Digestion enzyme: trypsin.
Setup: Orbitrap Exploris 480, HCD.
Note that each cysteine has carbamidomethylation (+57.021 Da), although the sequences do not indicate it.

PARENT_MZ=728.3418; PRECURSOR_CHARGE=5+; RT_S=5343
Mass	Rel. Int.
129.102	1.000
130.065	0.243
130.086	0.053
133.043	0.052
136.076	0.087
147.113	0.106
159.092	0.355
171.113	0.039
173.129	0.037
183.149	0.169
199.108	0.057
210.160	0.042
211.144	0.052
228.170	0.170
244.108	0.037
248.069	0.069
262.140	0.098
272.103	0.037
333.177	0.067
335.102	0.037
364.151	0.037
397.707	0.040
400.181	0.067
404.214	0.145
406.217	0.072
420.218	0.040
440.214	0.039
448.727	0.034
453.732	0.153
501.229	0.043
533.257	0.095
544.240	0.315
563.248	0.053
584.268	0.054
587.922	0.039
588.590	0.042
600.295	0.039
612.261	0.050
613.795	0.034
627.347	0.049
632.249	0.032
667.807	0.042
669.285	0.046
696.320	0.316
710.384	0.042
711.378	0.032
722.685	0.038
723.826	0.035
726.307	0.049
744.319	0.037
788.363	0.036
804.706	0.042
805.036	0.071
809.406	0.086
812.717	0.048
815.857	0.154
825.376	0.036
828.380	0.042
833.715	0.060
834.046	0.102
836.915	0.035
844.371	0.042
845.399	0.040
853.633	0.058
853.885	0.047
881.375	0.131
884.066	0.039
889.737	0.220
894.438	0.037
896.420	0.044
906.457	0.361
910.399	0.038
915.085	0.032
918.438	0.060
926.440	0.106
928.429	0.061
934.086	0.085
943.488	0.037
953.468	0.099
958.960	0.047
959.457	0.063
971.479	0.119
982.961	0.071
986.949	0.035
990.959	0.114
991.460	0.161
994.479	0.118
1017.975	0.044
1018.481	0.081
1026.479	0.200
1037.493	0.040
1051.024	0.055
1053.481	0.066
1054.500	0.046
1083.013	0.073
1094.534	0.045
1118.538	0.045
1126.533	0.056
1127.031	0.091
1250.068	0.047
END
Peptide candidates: no reliable match